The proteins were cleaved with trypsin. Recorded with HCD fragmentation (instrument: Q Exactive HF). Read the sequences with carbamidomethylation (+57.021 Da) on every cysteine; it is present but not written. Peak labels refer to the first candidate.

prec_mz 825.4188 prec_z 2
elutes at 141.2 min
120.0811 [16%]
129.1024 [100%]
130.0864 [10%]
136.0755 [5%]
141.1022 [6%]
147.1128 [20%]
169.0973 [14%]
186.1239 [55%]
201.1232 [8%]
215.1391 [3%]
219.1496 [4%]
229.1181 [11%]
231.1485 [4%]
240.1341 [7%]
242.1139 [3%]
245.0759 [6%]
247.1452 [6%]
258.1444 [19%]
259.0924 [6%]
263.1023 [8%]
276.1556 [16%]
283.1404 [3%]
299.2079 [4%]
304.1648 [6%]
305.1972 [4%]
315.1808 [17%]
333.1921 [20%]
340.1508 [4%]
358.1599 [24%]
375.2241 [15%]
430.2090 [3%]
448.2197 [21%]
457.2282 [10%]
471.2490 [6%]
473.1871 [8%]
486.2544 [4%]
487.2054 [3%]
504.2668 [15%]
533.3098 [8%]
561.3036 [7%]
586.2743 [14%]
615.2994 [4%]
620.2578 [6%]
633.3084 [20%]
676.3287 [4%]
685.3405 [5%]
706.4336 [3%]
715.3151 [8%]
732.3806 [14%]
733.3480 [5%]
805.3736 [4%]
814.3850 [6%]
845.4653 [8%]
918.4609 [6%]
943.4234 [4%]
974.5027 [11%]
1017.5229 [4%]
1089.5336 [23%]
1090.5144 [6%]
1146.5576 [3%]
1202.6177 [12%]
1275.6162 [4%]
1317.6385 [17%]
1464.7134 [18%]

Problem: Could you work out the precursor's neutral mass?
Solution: The expression (m/z − 1.00728) × 2 evaluates to 1648.823 Da.

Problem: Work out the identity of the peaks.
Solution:
- y1 +K, 147.1128
- y2 +E, 276.1556
- y3 +V, 375.2241
- y4 +E, 504.2668
- y5 +E, 633.3084
- y6 +V, 732.3806
- y7 +L, 845.4653
- y8 +E, 974.5027
- y9 +D, 1089.5336
- y10 +I, 1202.6177
- y11 +D, 1317.6385
- y12 +F, 1464.7134
- b2 +GK, 186.1239
- b3 +F, 333.1921
- b4 +D, 448.2197
- b5 +I, 561.3036
- b6 +D, 676.3287
- b7 +E, 805.3736
- b8 +L, 918.4609
- b9 +V, 1017.5229
- b11 +EE, 1275.6162
- y1-H2O, 129.1024
- y1-NH3, 130.0864
- y2-H2O, 258.1444
- y4-H2O, 486.2544
- y5-H2O, 615.2994
- b2-NH3, 169.0973
- b3-H2O, 315.1808
- b4-H2O, 430.2090
- a3, 305.1972
- a5, 533.3098
- int DI-CO, 201.1232
- int DI, 229.1181
- int DE, 245.0759
- int EE, 259.0924
- int FD, 263.1023
- int IDE-H2O, 340.1508
- int IDE, 358.1599
- int DELV, 457.2282
- int IDEL, 471.2490
- int DIDE, 473.1871
- int EEVE, 487.2054
- F immonium, 120.0811

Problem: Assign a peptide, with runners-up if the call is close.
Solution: GKFDIDELVEEVEK [99%]